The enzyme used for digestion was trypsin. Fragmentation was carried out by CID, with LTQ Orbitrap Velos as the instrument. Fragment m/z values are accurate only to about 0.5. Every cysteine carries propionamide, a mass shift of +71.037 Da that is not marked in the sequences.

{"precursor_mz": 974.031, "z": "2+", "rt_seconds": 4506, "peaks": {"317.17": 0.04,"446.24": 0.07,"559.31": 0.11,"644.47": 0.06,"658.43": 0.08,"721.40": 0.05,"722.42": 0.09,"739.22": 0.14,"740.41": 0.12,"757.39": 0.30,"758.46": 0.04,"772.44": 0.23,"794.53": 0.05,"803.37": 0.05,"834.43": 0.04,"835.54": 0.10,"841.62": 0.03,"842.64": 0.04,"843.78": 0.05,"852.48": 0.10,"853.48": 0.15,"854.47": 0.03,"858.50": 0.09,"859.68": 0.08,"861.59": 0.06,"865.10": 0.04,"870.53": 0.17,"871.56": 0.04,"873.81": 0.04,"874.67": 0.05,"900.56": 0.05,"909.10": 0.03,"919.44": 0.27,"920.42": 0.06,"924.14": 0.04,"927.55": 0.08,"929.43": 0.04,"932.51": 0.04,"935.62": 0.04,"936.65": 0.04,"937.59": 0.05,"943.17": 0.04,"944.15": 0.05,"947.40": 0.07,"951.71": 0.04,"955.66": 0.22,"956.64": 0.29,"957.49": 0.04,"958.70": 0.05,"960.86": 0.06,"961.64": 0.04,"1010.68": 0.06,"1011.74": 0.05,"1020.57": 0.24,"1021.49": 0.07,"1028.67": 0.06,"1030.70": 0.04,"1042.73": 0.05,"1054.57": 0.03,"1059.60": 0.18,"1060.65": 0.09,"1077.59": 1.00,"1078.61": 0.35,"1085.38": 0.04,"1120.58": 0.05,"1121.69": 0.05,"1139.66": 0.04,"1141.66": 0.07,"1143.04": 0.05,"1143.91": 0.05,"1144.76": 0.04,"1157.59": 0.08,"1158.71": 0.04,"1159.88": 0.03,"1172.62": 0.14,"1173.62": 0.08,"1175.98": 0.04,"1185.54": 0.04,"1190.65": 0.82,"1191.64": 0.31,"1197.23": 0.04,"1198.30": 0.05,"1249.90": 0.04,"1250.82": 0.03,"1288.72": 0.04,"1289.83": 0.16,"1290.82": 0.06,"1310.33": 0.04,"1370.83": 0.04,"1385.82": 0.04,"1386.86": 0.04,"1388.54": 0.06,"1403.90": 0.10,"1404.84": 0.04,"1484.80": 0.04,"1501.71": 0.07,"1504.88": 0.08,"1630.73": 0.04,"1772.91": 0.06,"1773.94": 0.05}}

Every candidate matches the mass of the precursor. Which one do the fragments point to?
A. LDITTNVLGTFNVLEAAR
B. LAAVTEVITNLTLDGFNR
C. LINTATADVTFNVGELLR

Answer: A (LDITTNVLGTFNVLEAAR).

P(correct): 0.99
Ions assigned:
y3 317.17
y4 446.24
y5 559.31
b7 757.39
b7 13C 758.46
y7 772.44
b8-H2O 852.48
b8-NH3 853.48
b8-NH3 13C 854.47
b8 870.53
b8 13C 871.56
y8 919.44
y8 13C 920.42
b9 927.55
y9 1020.57
y9 13C 1021.49
b10 1028.67
y10-H2O 1059.60
y10-H2O 13C 1060.65
y10 1077.59
y10 13C 1078.61
b11-H2O 1157.59
y11-H2O 1172.62
y11 1190.65
y11 13C 1191.64
y12 1289.83
y12 13C 1290.82
b13-H2O 1370.83
y13-H2O 1385.82
y13-H2O 13C 1386.86
y13 1403.90
y13 13C 1404.84
b14-NH3 1484.80
y14 1504.88
b17 1772.91
b17 13C 1773.94